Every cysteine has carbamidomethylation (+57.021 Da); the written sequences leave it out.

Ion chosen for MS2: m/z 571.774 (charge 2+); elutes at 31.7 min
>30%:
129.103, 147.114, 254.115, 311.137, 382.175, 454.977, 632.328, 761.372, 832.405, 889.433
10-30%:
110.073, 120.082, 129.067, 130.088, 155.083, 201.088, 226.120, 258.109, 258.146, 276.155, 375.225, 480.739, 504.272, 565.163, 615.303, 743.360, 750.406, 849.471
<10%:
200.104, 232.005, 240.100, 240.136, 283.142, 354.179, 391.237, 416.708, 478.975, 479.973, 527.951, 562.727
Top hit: (-17.03)-QAAGAEQEVEK (confident)
Molecular formula: C47H75N13O20; Backbone bonds with an ion: 9 of 10; Protein: Flap endonuclease 1 (FEN1, P39748); Residues: 115-125
Labelled peaks: 761.372 -> y6, 311.137 -> b4, 129.103 -> y1-H2O, 254.115 -> b3, 889.433 -> y8, 632.328 -> y5, 832.405 -> y7, 382.175 -> b5, 147.114 -> y1, 504.272 -> y4, 276.155 -> y2, 743.360 -> y6-H2O, 129.067 -> int. AG, 258.146 -> y2-H2O, 615.303 -> y5-NH3, 258.109 -> int. EQ, 375.225 -> y3, 226.120 -> a3, 130.088 -> y1-NH3, 155.083 -> a2, 480.739 -> y9^2, 201.088 -> int. AE, 283.142 -> a4, 240.100 -> int. EQ-H2O, 200.104 -> int. AAG, 416.708 -> y7^2, 354.179 -> a5

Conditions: The sample was taken from Homo sapiens. MS/MS fragmentation: HCD.